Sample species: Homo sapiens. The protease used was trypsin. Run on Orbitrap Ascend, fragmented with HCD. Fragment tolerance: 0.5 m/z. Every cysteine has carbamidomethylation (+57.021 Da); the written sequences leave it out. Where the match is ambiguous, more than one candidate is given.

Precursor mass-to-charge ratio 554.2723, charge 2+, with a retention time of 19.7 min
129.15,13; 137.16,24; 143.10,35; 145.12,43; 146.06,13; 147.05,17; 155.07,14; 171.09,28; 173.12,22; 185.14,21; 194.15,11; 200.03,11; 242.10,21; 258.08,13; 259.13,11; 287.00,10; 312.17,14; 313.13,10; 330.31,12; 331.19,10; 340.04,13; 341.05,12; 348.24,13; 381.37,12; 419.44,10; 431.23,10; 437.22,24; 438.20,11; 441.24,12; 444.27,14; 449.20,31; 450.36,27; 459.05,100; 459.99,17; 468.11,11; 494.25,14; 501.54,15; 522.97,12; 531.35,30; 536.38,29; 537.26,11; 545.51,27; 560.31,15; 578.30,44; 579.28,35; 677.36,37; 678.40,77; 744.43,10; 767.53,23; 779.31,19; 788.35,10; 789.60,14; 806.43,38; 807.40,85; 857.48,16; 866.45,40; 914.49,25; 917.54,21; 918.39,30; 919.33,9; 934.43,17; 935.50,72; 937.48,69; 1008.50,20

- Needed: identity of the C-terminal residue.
  Lysine, written K.

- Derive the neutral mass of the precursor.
  A neutral mass of 1106.530 Da follows from (m/z − 1.00728) × 2.

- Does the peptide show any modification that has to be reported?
  Yes, list a heavy SILAC label on K11.

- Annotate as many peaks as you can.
  155.07 y1 +K[+8.0142], 444.27 y4 +SDS, 531.35 y5 +S, 678.40 y6 +F, 779.31 y7 +T, 866.45 y8 +S, 937.48 y9 +A, 1008.50 y10 +A, 171.09 b2 +VA, 137.16 y1-H2O, 935.50 b10-H2O, 143.10 a2, 242.10 b3 or y2, 545.51 precursor-H2O²⁺

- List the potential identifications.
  {"VAASTFSSDSK[+8.0142]": "99%"}

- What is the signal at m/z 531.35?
  Ion: y5. m/z: 531.35. Corresponds to the last 5 residues (SSDSK), charge 1+.

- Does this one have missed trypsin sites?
  The peptide contains none.

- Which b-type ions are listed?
  b2.